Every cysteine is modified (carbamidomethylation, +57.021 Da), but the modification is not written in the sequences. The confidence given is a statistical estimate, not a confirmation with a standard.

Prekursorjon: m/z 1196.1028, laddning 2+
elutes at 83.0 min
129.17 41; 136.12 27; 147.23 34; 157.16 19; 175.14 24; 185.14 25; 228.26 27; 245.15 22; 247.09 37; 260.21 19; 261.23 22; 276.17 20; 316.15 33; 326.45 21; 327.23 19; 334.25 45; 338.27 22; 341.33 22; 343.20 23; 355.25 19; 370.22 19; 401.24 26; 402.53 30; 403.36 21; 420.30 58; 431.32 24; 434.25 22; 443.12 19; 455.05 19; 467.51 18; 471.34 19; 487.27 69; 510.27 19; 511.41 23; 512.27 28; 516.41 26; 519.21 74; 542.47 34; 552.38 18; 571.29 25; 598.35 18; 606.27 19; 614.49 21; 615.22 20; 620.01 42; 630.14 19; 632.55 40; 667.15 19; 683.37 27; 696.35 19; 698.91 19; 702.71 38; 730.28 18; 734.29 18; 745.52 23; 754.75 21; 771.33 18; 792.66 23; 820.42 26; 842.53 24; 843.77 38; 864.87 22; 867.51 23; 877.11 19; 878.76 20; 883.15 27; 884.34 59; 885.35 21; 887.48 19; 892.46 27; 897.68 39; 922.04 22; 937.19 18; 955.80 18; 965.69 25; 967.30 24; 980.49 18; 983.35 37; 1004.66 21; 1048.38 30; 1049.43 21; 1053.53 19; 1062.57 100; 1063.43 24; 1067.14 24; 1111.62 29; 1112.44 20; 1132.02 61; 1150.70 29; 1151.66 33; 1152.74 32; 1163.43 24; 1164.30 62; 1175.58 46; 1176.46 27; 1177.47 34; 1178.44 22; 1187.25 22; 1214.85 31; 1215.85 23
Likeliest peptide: FVSVNGTM[+15.9949]LSNYPGYIIVGSEK, 0.99
Modifications: oxidation on M8; Explained intensity: 22%; Backbone bonds with an ion: 9 of 21; Protein match: Uncharacterized protein (SPN3US_0169, G5DER2); Measured neutral mass: 2390.191 Da; Residues the ladder does not order: F1-V2, V4-Y12, P13-Y15, G19-S20
Peaks accounted for: y(1) = 147.23, y(2) = 276.17, y(4) = 420.30, y(5) = 519.21, y(6) = 632.55, y(7) = 745.52, y(10) = 1062.57, b(2) = 247.09, b(3) = 334.25, y(1)-H2O = 129.17, b(3)-H2O = 316.15, y(9) or b(9) = 965.69, precursor-H2O++ = 1187.25, immonium Y = 136.12, y(10) M+1 = 1063.43

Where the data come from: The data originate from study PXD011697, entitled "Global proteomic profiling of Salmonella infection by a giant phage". Species: Salmonella phage SPN3US. Experimental condition: material: cells; medium: M9CA medium with glucose. enzyme=trypsin. The mass spectrometer was Orbitrap Fusion Lumos. Low-resolution MS/MS; allow 0.5 m/z on fragment masses.